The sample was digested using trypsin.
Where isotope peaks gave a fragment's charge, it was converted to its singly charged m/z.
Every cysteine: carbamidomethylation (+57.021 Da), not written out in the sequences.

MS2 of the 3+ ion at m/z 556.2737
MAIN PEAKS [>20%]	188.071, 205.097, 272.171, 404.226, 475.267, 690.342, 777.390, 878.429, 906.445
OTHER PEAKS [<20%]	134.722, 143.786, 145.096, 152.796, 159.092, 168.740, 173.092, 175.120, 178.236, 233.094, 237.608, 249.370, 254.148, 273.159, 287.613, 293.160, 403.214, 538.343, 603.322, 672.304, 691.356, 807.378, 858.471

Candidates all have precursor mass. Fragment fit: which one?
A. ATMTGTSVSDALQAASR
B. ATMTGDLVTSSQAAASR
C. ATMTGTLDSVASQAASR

(B)
Matched b and y ions by option: 3 for A, 8 for B and 4 for C.

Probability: 99%
Explained peaks: a2 (145.10), b2 (173.09), y1 (175.12), internal-TM (233.09), y6-H2O²⁺ (293.16), y4 (404.23), y5 (475.27), y6 (603.32), b7-H2O (672.30), y7 (690.34), y8 (777.39), y9 (878.43)